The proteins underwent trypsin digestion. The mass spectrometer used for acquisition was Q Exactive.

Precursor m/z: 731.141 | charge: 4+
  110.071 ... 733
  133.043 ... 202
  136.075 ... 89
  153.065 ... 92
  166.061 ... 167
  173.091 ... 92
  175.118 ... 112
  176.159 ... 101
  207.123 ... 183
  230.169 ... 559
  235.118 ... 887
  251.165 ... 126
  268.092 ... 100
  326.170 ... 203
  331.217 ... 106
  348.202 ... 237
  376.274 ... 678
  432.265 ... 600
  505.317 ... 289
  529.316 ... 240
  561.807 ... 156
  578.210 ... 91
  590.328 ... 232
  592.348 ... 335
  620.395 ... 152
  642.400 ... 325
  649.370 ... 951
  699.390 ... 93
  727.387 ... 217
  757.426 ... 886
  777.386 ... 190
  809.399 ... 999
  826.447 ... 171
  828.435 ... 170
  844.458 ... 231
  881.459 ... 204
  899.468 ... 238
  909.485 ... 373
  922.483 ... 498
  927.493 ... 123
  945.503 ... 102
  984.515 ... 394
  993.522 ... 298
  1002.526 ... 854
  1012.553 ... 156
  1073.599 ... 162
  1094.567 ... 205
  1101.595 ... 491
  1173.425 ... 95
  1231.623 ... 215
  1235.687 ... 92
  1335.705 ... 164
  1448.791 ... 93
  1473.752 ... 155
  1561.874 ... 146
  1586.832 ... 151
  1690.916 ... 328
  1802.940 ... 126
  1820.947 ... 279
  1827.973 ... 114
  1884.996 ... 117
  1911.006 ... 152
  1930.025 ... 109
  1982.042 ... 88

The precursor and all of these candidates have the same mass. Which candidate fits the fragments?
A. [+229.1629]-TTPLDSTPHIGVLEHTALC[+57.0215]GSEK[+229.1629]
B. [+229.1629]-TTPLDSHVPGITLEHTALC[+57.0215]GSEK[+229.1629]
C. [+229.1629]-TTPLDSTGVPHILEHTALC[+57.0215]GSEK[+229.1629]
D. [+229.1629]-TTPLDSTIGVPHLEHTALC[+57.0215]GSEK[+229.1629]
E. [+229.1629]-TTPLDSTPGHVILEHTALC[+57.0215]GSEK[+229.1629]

[+229.1629]-TTPLDSTGVPHILEHTALC[+57.0215]GSEK[+229.1629], option C. Matched b and y fragment ions: 21 for A, 20 for B, 26 for C, 21 for D and 23 for E.

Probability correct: 99%
Identified fragments:
- 110.071: imm H
- 133.043: imm C(cam)
- 173.091: int. TA
- 207.123: int. PH-CO
- 230.169: tag ion
- 235.118: int. PH
- 326.170: int. PLD
- 331.217: b1
- 348.202: int. PHI
- 376.274: y1
- 432.265: b2
- 505.317: y2
- 529.316: b3
- 590.328: int. PHILE
- 592.348: y3
- 642.400: b4
- 649.370: y4
- 727.387: int. PHILEH
- 757.426: b5
- 809.399: y5
- 826.447: b6-H2O
- 844.458: b6
- 922.483: y6
- 927.493: b7-H2O
- 945.503: b7
- 984.515: b8-H2O
- 993.522: y7
- 1002.526: b8
- 1073.599: a9
- 1094.567: y8
- 1101.595: b9
- 1231.623: y9
- 1335.705: b11
- 1448.791: b12
- 1473.752: y11
- 1561.874: b13
- 1586.832: y12
- 1690.916: b14
- 1802.940: y14-H2O
- 1820.947: y14
- 1827.973: b15
- 1911.006: b16-H2O
- 1982.042: b17-H2O